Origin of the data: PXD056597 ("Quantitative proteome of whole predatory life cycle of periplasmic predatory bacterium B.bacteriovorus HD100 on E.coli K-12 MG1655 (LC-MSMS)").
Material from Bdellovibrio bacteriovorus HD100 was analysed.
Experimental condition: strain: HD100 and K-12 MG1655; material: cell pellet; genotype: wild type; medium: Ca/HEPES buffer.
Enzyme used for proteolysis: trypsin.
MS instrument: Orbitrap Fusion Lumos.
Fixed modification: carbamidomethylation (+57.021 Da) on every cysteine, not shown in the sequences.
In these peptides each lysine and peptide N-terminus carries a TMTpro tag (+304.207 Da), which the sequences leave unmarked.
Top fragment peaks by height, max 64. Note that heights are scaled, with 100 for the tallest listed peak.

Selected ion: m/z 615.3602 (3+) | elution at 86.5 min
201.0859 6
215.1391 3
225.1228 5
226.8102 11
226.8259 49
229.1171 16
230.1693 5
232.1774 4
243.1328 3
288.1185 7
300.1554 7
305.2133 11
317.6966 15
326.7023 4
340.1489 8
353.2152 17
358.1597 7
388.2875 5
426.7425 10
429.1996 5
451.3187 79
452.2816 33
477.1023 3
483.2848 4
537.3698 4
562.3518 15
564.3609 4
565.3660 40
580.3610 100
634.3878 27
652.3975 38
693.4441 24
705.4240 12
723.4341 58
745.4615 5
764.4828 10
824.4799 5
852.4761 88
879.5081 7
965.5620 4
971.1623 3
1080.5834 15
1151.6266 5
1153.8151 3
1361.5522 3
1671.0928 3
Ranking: {"FISAELDALEK": 0.99}
PTMs: only the fixed ones
Formula: C72[13C]14H140N14[15N]4O25
Precursor error: -0.0 ppm
Backbone bonds with an ion: 10 of 10
Taxon: Bdellovibrio bacteriovorus
Peaks accounted for: 580.3610 -> y2 | 852.4761 -> b5 | 451.3187 -> y1 | 723.4341 -> b4 | 565.3660 -> b2 | 652.3975 -> b3 | 452.2816 -> b1 | 634.3878 -> b3-H2O | 693.4441 -> y3 | 229.1171 -> int LD | 562.3518 -> y2-H2O | 1080.5834 -> b7 | 705.4240 -> b4-H2O | 305.2133 -> tag ion | 764.4828 -> y4 | 340.1489 -> int ELD-H2O | 300.1554 -> int LDA | 288.1185 -> int SAE | 879.5081 -> y5 | 358.1597 -> int ELD | 201.0859 -> int AE | 225.1228 -> int EL-H2O | 824.4799 -> a5 | 429.1996 -> int AELD | 1151.6266 -> b8 | 965.5620 -> b6 | 537.3698 -> a2 | 243.1328 -> int EL | 215.1391 -> int EL-CO